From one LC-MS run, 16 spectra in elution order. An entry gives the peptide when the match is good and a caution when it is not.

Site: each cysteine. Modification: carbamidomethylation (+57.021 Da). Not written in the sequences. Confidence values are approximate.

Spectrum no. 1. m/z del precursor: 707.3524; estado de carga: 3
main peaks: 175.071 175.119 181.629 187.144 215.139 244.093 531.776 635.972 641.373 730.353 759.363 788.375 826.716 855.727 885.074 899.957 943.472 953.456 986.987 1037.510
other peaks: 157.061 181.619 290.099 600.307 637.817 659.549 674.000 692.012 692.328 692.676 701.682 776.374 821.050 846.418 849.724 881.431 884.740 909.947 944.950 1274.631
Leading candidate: TLSGTEKEPDEKLNDTSQK [90%]
Calculated mass: 2119.0281 Da
Precursor mass error: +3.4 ppm
Protein's organism: Cricetulus griseus
Order not fixed by the main ion series: T1-L2, T5-E8, E11-L13, N14-K19
Peak assignments: {"y17++": 953.456, "a2+": 187.144, "b9+": 943.472, "y7-NH3+": 788.375, "y17+++": 635.972, "b2+": 215.139, "y9++": 531.776, "precursor-NH3+++": 701.682, "y11++": 637.817, "b8+": 846.418, "y6+": 692.328, "y15++": 881.431, "y17-NH3++": 944.950, "y11+": 1274.631, "y16++": 909.947}

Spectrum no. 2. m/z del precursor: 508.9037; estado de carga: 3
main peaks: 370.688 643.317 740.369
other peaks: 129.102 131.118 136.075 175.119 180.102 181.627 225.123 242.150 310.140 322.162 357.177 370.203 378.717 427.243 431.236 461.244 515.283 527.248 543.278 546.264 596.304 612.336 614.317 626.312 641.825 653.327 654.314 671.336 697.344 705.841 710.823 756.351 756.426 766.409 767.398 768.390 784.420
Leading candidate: NGDTESPKEYTAGR [60%]; else anything else [40%]
Peak assignments: {"y1+": 175.119, "y13++": 705.841, "immonium Y": 136.075, "y8++": 461.244}

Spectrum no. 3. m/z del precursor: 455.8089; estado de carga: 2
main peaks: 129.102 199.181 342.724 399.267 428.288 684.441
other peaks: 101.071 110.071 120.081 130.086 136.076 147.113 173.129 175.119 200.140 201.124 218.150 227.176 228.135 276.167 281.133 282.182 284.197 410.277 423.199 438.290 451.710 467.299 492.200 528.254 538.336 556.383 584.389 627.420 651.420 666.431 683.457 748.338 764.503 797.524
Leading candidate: LLGAKPLAK [99%]
Calculated mass: 909.6011 Da
Precursor mass error: +2.3 ppm
Order not fixed by the main ion series: P6-L7
Peak assignments: {"y7+": 684.441, "a2+": 199.181, "y8++": 399.267, "y4+": 428.288, "y1-H2O+": 129.102, "y7++": 342.724, "b2+": 227.176, "y8+": 797.524, "y1+": 147.113, "y1-NH3+": 130.086, "y2+": 218.150, "y5+": 556.383, "y4-H2O+": 410.277, "y6+": 627.420, "b6-NH3++": 282.182, "b3+": 284.197, "y2-H2O+": 200.140, "b8+": 764.503, "y2-NH3+": 201.124}

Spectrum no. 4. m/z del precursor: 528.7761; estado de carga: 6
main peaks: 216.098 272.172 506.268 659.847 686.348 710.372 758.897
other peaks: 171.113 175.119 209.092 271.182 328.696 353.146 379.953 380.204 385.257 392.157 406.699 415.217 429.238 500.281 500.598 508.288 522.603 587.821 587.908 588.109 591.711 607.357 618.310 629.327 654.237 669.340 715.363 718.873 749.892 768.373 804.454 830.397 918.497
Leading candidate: TNASLKEDDAPKGPQVPTGSPHGSTRPPPTK [60%]; else anything else [40%]
Peak assignments: {"y15+++": 506.268, "y15++": 758.897, "y14++": 710.372, "y13++": 659.847, "b2+": 216.098, "y15-H2O++": 749.892, "y11++": 587.821, "PKGPQ internal": 508.288, "PKGPQV internal": 607.357, "b15-NH3++": 768.373}

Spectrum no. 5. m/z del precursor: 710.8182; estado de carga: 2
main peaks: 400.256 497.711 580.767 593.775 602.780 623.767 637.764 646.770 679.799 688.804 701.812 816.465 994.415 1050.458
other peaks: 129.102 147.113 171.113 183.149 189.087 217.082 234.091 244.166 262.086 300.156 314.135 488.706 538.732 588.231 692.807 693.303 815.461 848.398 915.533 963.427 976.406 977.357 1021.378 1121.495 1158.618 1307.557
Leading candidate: LPQM[Oxidation]ETEGADEGK [60%]; else anything else [40%]
Peak assignments: {"precursor-H2O++": 701.812, "y1-H2O+": 129.102, "a2+": 183.149, "y1+": 147.113, "y12+": 1307.557}

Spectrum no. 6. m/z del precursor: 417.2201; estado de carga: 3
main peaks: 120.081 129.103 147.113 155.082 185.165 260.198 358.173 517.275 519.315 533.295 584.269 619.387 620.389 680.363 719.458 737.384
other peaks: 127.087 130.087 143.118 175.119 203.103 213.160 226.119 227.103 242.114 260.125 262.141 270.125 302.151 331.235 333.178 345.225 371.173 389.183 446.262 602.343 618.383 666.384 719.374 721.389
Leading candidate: DKGGPEFTSALK [99%]
Calculated mass: 1248.6350 Da
Precursor mass error: +2.8 ppm
Protein's organism: Cricetulus griseus
Order not fixed by the main ion series: D1-G4, P5-E6, T8-S9
Peak assignments: {"immonium F": 120.081, "y1-H2O+": 129.103, "y1+": 147.113, "y5+": 519.315, "y2+": 260.198, "b6+": 584.269, "b4+": 358.173, "y6+": 666.384, "y1-NH3+": 130.087, "b2-H2O+": 226.119, "TSA-H2O internal": 242.114, "TSA internal": 260.125, "y3+": 331.235, "b2-NH3+": 227.103}

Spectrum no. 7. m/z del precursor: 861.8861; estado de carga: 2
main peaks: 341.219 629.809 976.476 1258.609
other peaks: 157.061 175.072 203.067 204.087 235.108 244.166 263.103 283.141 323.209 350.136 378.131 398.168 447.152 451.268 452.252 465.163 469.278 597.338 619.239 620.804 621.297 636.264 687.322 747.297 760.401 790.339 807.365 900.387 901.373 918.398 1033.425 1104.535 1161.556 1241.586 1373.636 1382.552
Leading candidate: SDFDPGQDTYQQPPK [99%]
Calculated mass: 1721.7533 Da
Precursor mass error: +2.5 ppm
Order not fixed by the main ion series: S1-D2, D8-T9, P14-K15
Peak assignments: {"y11++": 629.809, "y3+": 341.219, "y11+": 1258.609, "y8+": 976.476, "y10+": 1161.556, "b2+": 203.067, "b4+": 465.163, "DPGQ internal": 398.168, "DF internal": 263.103, "y2+": 244.166, "y11-NH3++": 621.297, "PGQ internal": 283.141, "y6+": 760.401, "b3+": 350.136, "y12++": 687.322, "y9+": 1104.535, "y11-H2O++": 620.804, "y12+": 1373.636, "b7+": 747.297, "a2+": 175.072, "y5+": 597.338, "b12+": 1382.552, "y4+": 469.278, "y4-NH3+": 452.252, "y11-NH3+": 1241.586, "b4-H2O+": 447.152, "DFD internal": 378.131, "y4-H2O+": 451.268, "y3-H2O+": 323.209, "b6+": 619.239, "DF-CO internal": 235.108}

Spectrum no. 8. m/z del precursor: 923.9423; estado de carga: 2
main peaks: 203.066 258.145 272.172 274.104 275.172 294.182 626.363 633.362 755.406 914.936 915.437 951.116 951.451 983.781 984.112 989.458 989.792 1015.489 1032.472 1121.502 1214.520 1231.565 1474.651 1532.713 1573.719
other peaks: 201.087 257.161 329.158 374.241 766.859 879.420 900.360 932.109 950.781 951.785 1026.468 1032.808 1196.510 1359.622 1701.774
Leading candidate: EGKPTNVEEDDPELFK [90%]
Calculated mass: 1845.8632 Da
Precursor mass error: +3.7 ppm
Order not fixed by the main ion series: E1-K3, P4-V7, E8-D11, P12-L14, F15-K16
Peak assignments: {"y5+": 633.362, "y13+": 1532.713, "precursor-H2O++ M+1": 915.437, "precursor-H2O++": 914.936, "y2+": 294.182, "b11+": 1214.520, "y9+": 1121.502, "b11-H2O+": 1196.510, "y13++": 766.859}

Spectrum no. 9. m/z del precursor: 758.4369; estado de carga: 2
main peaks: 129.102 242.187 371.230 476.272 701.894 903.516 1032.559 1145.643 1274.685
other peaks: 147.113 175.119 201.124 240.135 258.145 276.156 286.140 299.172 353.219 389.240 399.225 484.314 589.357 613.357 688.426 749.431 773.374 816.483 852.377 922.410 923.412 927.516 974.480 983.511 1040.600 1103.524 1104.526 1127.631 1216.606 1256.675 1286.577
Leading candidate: LKELESQVLSLEK [99%]
Calculated mass: 1514.8556 Da
Precursor mass error: +2.4 ppm
Order not fixed by the main ion series: none
Peak assignments: {"y1-H2O+": 129.102, "y11+": 1274.685, "y10+": 1145.643, "y8+": 903.516, "y9+": 1032.559, "y12++": 701.894, "b2+": 242.187, "b3+": 371.230, "y4+": 476.272, "y5+": 589.357, "y1+": 147.113, "y11-H2O+": 1256.675, "y2+": 276.156, "y6+": 688.426, "y2-H2O+": 258.145, "LS internal": 201.124, "b5+": 613.357, "y7+": 816.483, "precursor-H2O++": 749.431, "b9+": 1040.600, "b3-H2O+": 353.219, "b8+": 927.516, "b4+": 484.314, "y3+": 389.240, "b10+": 1127.631}
Another precursor seems to contribute: IGQLEEQLEQEAK (2+, m/z 757.89): b3+ 299.172, y8+ 974.480, y9+ 1103.524, y10+ 1216.606

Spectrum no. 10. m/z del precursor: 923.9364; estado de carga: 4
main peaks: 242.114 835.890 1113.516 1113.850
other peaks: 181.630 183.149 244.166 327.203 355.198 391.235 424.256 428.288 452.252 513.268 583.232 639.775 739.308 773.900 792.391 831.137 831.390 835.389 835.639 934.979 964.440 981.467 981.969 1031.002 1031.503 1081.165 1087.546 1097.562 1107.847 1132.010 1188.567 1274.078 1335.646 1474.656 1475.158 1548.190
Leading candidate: SGPLPPGAWDDSHSDLVGGEGDREALLGDAGASDFPK [90%]
Calculated mass: 3691.7027 Da
Precursor mass error: +3.7 ppm
Protein's organism: Cricetulus griseus
Order not fixed by the main ion series: S1-P3, P6-H13, S14-D15, G18-D22, R23-L27, G28-D29, A30-D34, P36-K37
Peak assignments: {"y33+++ M+1": 1113.850, "y33+++": 1113.516, "b3+": 242.114, "a4+": 327.203, "y32+++": 1081.165, "y20++ M+1": 981.969, "y2+": 244.166, "y20++": 981.467, "b4+": 355.198, "y3+": 391.235, "y8+": 792.391, "y24++": 1188.567, "y21++ M+1": 1031.503, "y21++": 1031.002, "a5+": 424.256, "y10+": 964.440, "y22++": 1087.546, "y15++": 773.900, "b5+": 452.252}

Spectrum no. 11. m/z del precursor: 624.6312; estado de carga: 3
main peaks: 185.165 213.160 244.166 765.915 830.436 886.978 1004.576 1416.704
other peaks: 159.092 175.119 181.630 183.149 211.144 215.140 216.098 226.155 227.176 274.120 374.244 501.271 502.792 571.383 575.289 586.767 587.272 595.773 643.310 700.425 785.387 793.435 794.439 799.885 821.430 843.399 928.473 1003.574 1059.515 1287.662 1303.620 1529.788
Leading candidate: WSFDESVTHFIYQGR [60%]; else anything else [40%]
Peak assignments: {"immonium W": 159.092, "b2+": 274.120, "y1+": 175.119, "y13++": 799.885, "y14++": 843.399}

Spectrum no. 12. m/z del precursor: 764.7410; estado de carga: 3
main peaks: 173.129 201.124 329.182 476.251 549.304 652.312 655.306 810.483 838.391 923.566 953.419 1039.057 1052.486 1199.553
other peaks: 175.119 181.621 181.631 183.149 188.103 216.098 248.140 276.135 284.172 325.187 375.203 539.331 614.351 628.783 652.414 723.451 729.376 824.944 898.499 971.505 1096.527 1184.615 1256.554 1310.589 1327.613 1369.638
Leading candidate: NTSELVHSEVCLLSALAALHK [99%]
Calculated mass: 2291.1944 Da
Precursor mass error: +3.0 ppm
Order not fixed by the main ion series: N1-T2, S3-V6, H7-V10, A17-L19, H20-K21
Peak assignments: {"y8+": 810.483, "y9+": 923.566, "y19++": 1039.057, "y7+": 723.451, "b11++": 628.783, "y5+": 539.331, "b10+": 1096.527, "y6+": 652.414, "b11+": 1256.554, "b2+": 216.098, "y15++": 824.944, "a2+": 188.103, "y2+": 284.172, "b12+": 1369.638}

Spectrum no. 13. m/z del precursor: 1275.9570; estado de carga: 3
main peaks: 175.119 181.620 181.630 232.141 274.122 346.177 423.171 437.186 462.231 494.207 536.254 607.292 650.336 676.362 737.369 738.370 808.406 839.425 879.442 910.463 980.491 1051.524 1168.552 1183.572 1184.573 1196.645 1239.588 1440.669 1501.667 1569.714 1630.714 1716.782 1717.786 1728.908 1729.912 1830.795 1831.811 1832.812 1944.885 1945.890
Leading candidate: AMASINERPIIFALSNPTAQAECTAEEAYTLTEGR [90%]
Calculated mass: 3824.8349 Da
Precursor mass error: +3.7 ppm
Protein's organism: Cricetulus griseus
Order not fixed by the main ion series: A1-A3, S4-I11, F12-N16, P17-T24, T30-L31, T32-E33
Peak assignments: {"b3+": 274.122, "y6+": 676.362, "y1+": 175.119, "y11+": 1239.588, "y7+": 839.425, "y4+": 462.231, "y10+": 1168.552, "y8+": 910.463, "y2+": 232.141, "b16+": 1728.908, "b11+": 1196.645}
Another precursor seems to contribute: LCYVALDFEQEMATAASSSSLEK (2+, m/z 1275.59): b3+ 437.186, b4+ 536.254, b5+ 607.292, y6+ 650.336, y7+ 737.369, y8+ 808.406, y9+ 879.442, y10+ 980.491, y11+ 1051.524, y17+ 1830.795

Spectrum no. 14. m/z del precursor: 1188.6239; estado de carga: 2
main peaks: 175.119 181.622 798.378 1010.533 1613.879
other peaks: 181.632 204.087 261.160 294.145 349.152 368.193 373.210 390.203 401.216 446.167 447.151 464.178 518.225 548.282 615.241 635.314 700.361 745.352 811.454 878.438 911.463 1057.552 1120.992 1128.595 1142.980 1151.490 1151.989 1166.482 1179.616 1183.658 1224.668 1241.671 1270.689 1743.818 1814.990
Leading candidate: QGYDVSIPVFSPLSTEVALPEK [90%]
Calculated mass: 2375.2260 Da
Precursor mass error: +3.0 ppm
Order not fixed by the main ion series: Q1-Y3, V5-I7, P8-F10, P12-L19, P20-K22
Peak assignments: {"y15+": 1613.879, "b4+": 464.178, "b4-NH3+": 447.151, "y11+": 1183.658, "y12+": 1270.689, "b4-H2O+": 446.167, "b7-H2O+": 745.352, "b3+": 349.152, "y3+": 373.210, "precursor-H2O++": 1179.616}

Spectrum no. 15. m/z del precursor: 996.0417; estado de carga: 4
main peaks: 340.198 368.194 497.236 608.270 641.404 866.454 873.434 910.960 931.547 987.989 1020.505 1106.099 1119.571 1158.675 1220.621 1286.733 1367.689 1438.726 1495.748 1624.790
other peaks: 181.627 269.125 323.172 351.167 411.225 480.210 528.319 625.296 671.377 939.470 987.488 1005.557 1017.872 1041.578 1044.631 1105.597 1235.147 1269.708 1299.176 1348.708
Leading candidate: IPIGFIPLGQTSSLSHTLFAESGNQVQNITDATLAIVK [60%]; else anything else [40%]
Peak assignments: {"y9+": 931.547, "y12+": 1286.733, "b21++ M+1": 1106.099, "b6+": 641.404, "y11+": 1158.675, "b5+": 528.319, "b21++": 1105.597, "y10+": 1044.631, "y12-NH3+": 1269.708, "b19++": 1005.557}
Another precursor seems to contribute: NGPVEGAFTVFSDFLTYK (2+, m/z 996.49): b3+ 269.125, b4+ 368.194, y3+ 411.225, b5+ 497.236, b7+ 625.296, y5+ 671.377, y7+ 873.434, y8+ 1020.505, y9+ 1119.571, y10+ 1220.621, y11+ 1367.689, y12+ 1438.726, y13+ 1495.748, y14+ 1624.790

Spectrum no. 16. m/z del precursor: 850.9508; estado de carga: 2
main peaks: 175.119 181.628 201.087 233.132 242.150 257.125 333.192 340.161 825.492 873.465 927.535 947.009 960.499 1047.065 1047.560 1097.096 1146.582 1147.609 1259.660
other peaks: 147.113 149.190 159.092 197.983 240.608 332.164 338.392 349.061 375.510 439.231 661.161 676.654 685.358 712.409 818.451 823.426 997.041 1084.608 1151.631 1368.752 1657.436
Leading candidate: AEIQICIEANEALVK [90%]
Calculated mass: 1699.8815 Da
Precursor mass error: +3.3 ppm
Order not fixed by the main ion series: A1-E2, I3-Q4, C6-I7, E8-V14
Peak assignments: {"y10+": 1146.582, "y11+": 1259.660, "b2+": 201.087, "y8+": 873.465, "y12-H2O++": 685.358, "y1+": 147.113}

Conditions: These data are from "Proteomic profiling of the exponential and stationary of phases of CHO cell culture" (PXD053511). Source species: Cricetulus griseus. Sample details: strain: CHO-K1GS (non-antibody producing); material: cell pellet; medium: CD FortiCHO with 4 mM L-glutamine; treatment: cycloheximide before harvest; dose: 100 µg/ml for 5 min; time: 96 h (exponential phase). Proteolysis: trypsin. Mass spectrometer: Orbitrap Eclipse. Fragmentation method: HCD.